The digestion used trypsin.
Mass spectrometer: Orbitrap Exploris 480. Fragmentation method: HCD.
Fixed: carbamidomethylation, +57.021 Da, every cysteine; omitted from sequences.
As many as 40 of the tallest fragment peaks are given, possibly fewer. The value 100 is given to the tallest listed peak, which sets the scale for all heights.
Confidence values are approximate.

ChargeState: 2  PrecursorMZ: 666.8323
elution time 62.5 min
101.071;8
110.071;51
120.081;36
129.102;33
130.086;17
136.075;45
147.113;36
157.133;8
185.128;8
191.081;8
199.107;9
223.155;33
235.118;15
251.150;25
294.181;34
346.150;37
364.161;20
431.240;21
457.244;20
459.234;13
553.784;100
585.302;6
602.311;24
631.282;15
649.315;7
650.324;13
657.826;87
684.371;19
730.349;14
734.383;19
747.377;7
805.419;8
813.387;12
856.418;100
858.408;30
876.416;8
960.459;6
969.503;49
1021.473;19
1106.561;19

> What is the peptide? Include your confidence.
EPHIGDVQYFK
Assignment confidence: 0.99

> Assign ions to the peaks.
101.071 immonium Q | 110.071 immonium H | 120.081 immonium F | 129.102 y1-H2O | 130.086 y1-NH3 | 136.075 immonium Y | 147.113 y1 | 199.107 a2 | 223.155 internal HI-CO | 235.118 internal PH | 251.150 internal HI | 294.181 y2 | 346.150 b3-H2O | 364.161 b3 | 457.244 y3 | 459.234 b4-H2O | 553.784 y9++ | 585.302 y4 | 602.311 y10++ | 631.282 b6-H2O | 657.826 precursor-H2O++ | 684.371 y5 | 730.349 b7-H2O | 856.418 y7 | 858.408 b8-H2O | 876.416 b8 | 969.503 y8 | 1021.473 b9-H2O | 1106.561 y9

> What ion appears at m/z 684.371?
m/z 684.371, ion y5, the last 5 residues (VQYFK), charge 1+.

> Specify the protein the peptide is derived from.
Elongation factor G (fusA_2, A0A6N2VNU6, Bacteroides intestinalis), residues 311 to 321; number of other genes with the same peptide: 4.

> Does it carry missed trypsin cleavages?
There are none.

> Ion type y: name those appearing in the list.
y1, y2, y3, y4, y5, y7, y8, y9 and y10.